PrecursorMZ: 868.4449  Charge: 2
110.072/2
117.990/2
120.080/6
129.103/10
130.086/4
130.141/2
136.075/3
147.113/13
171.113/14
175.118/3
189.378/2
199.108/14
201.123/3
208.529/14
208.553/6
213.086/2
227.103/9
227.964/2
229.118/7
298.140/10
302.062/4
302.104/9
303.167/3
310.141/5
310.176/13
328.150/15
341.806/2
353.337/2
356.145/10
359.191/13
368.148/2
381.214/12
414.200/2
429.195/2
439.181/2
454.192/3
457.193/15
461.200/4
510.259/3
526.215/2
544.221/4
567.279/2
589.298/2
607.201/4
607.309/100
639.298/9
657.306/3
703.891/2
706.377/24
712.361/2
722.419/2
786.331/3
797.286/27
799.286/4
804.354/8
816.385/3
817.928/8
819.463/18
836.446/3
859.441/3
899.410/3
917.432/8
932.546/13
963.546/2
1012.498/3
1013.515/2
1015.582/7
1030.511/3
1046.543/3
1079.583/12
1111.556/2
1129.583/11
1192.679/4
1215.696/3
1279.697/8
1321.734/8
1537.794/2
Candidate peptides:
  TPEESLM(ox)ILVPEAYK, 0.99
Chemical formula: C78H126N16O26S | Calculated mass: 1734.8750 Da | Matched intensity: 72% | Bonds covered: 14 of 14 | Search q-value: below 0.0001 | Neutral mass: 1734.875 Da | Residues the ladder does not order: none
Peaks accounted for:
mz,ion
129.10,y1-H2O
130.09,y1-NH3
136.08,immonium Y
147.11,y1
171.11,a2
199.11,b2
201.12,internal SL
227.10,internal PE
298.14,internal PEA
310.14,b3-H2O
310.18,y2
328.15,b3
356.15,internal PEE
381.21,y3
439.18,b4-H2O
457.19,b4
461.20,internal PEAY
510.26,y4
526.22,b5-H2O
544.22,b5
589.30,y5-H2O
607.31,y5
639.30,b6-H2O
657.31,b6
706.38,y6
786.33,b7-H2O
817.93,y14(2+)
819.46,y7
836.45,prec-CH4SO(2+)
859.44,prec-H2O(2+)
899.41,b8-H2O
917.43,b8
932.55,y8
1012.50,b9-H2O
1015.58,y9-CH4SO
1030.51,b9
1079.58,y9
1129.58,b10
1215.70,y11-CH4SO
1279.70,y11
1537.79,y13

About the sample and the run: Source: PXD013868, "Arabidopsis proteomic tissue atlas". Source species: Arabidopsis thaliana. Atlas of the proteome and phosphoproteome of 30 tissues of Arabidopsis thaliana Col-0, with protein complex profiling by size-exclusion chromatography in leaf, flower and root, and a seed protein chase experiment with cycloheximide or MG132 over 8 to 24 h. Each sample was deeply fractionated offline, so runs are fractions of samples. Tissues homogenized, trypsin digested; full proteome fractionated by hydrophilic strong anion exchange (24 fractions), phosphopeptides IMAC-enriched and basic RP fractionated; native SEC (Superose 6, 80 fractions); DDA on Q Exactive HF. Experimental condition: strain: Columbia-0; genotype: wild type. The peptides result from digestion with trypsin. Note that the data were acquired on Q Exactive HF with HCD fragmentation.